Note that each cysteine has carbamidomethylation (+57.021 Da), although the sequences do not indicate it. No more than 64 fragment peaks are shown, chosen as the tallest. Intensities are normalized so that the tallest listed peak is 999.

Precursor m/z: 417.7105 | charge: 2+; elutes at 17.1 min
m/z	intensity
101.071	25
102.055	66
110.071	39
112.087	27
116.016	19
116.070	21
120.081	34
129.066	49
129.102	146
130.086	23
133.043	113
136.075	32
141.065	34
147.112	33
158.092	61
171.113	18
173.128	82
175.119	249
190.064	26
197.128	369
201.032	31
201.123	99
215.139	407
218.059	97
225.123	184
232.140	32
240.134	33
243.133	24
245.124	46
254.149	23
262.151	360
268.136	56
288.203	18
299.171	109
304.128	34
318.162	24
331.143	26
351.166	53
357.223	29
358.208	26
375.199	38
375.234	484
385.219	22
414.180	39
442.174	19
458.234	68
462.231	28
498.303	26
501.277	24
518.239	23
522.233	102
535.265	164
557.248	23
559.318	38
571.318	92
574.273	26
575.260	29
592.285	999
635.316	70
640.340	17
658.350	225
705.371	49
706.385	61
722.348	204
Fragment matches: 175.119: y1+ +R, 262.151: y2+ +S, 375.234: y3+ +L, 535.265: y4+ +C, 268.136: y4++, 592.285: y5+ +G, 705.371: y6+ +L, 243.133: b2+ +EL, 158.092: y1-NH3+, 245.124: y2-NH3+, 357.223: y3-H2O+, 358.208: y3-NH3+, 518.239: y4-NH3+, 574.273: y5-H2O+, 575.260: y5-NH3+, 225.123: b2-H2O+, 442.174: b4-H2O+, 102.055: a1+, 215.139: a2+, 171.113: int. LG, 173.128: int. LS-CO, 190.064: int. GC-CO, 201.123: int. LS, 218.059: int. GC, 331.143: int. LGC, 112.087: imm(R-NH3), 133.043: imm(C(cam))
Peptide matches:
1. ELGCLSR [99%]
PTMs: only the fixed ones
Elemental formula: C33H59N11O12S
Calculated mass: 833.4065 Da
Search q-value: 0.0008
Taxon: Homo sapiens
Neutral mass: 833.406 Da
Order taken from the database: none

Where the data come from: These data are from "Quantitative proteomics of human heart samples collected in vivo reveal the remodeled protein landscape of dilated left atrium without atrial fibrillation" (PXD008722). Taxon: Homo sapiens. Experimental condition: material: right atrium biopsy; clinical group: mitral valve regurgitation; fraction: 9. Peptides were generated by digestion with trypsin. Spectra from Q Exactive, fragmentation method HCD.